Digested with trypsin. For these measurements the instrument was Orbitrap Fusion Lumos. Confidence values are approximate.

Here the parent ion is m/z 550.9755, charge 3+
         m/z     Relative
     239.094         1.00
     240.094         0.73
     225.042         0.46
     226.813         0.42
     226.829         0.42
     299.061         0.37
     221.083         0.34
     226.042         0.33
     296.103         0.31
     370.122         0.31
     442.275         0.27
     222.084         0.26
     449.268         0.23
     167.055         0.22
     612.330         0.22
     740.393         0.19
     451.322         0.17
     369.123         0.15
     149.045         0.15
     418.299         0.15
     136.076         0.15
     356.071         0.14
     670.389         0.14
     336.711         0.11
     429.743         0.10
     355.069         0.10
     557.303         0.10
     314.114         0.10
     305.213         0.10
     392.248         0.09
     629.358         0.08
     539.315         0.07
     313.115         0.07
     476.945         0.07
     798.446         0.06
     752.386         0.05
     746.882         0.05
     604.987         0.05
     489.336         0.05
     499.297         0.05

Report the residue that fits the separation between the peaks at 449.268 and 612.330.
The difference is 163.062, which corresponds to tyrosine (Y), residue mass 163.063.

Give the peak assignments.
442.275 -> y4, 557.303 -> y5 +D, 670.389 -> y6 +L, 798.446 -> y7 +Q, 392.248 -> b1 +[TMTpro]-S, 449.268 -> b2 +G, 612.330 -> b3 +Y, 740.393 -> b4 +Q, 136.076 -> Imm-Y, 305.213 -> tag ion

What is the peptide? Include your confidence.
[TMTpro]-SGYQLQLDGPLR
Conf.: confident

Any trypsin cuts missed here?
There are none.